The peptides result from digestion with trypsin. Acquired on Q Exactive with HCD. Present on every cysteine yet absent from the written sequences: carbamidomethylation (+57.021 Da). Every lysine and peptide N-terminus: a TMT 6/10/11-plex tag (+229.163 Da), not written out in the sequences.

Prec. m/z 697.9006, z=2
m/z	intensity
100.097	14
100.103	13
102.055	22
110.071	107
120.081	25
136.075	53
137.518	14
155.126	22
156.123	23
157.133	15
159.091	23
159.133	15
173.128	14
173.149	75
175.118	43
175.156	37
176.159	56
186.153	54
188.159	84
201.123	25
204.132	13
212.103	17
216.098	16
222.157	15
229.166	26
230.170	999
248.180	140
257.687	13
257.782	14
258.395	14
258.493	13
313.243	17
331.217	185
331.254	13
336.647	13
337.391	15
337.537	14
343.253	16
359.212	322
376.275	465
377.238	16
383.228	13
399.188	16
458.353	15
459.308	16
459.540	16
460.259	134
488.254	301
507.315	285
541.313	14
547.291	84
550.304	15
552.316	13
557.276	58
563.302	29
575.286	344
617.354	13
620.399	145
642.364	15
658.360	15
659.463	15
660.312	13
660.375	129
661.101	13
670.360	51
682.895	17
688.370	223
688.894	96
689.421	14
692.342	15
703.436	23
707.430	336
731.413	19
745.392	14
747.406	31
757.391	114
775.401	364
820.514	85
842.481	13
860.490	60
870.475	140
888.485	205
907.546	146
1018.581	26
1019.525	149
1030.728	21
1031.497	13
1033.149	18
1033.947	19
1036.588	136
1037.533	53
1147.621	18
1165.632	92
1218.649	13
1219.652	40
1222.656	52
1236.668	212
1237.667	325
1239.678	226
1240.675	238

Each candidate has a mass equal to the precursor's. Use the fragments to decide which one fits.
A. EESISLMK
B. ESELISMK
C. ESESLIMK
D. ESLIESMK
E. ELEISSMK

A, EESISLMK. Matched ions (b and y): 14 for A, 10 for B, 10 for C, 6 for D and 6 for E.

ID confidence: 99%
Interpreted peaks: y(1) = 376.275 | y(2) = 507.315 | y(3) = 620.399 | y(4) = 707.430 | y(5) = 820.514 | y(6) = 907.546 | y(7) = 1036.588 | b(1) = 359.212 | b(2) = 488.254 | b(3) = 575.286 | b(4) = 688.370 | b(5) = 775.401 | b(6) = 888.485 | b(7) = 1019.525 | y(4)-H2O = 689.421 | y(7)-H2O = 1018.581 | b(3)-H2O = 557.276 | b(4)-H2O = 670.360 | b(5)-H2O = 757.391 | b(6)-H2O = 870.475 | a(1) = 331.217 | a(2) = 460.259 | a(3) = 547.291 | a(4) = 660.375 | a(5) = 747.406 | a(6) = 860.490 | prec-H2O^2+ = 688.894 | SI-CO internal = 173.128 | SI internal = 201.123 | imm E = 102.055 | whole tag = 230.170